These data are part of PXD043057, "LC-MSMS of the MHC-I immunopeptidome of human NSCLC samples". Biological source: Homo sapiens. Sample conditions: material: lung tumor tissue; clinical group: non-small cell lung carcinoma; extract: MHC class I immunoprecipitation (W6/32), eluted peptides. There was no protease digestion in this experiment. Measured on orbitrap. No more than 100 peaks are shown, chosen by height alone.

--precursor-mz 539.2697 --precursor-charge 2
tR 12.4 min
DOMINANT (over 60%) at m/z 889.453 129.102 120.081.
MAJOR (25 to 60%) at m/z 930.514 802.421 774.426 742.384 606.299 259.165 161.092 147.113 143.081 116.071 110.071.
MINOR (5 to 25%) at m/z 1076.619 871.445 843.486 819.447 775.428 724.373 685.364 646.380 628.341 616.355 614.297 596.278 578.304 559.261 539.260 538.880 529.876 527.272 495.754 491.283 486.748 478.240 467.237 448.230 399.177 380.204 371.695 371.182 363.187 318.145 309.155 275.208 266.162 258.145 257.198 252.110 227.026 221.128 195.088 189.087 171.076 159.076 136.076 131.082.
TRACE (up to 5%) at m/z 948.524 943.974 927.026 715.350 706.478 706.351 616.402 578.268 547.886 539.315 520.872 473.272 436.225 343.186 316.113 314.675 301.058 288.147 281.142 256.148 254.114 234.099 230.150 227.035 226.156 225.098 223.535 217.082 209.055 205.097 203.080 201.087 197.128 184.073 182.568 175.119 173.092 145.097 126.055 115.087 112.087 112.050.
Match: STFGGHKSEK
Conf.: 0.99
Modifications: none; Chemical formula: C46H72N14O16; Error: -0.2 ppm; Intensity explained: 48%; From protein: Tyrosine-protein kinase ABL1 (ABL1, P00519); Measured neutral mass: 1076.525 Da; Order taken from the database: S8-E9
Annotated peaks:
- y1-H2O, 129.102
- immonium F, 120.081
- y8, 889.453
- y7, 742.384
- y1, 147.113
- immonium H, 110.071
- a2, 161.092
- int(GGHK), 380.204
- b2, 189.087
- y4, 491.283
- y3, 363.187
- y7-H2O, 724.373
- int(FGGH), 399.177
- int(GGH), 252.110
- y6, 685.364
- y2-H2O, 258.145
- y7++, 371.695
- y5, 628.341
- y8-H2O, 871.445
- b2-H2O, 171.076
- y9++, 495.754
- b3-H2O, 318.145
- y9-H2O++, 486.748
- b7, 715.350
- y8-H2O++, 436.225
- y6++, 343.186
- y4-H2O, 473.272
- y5++, 314.675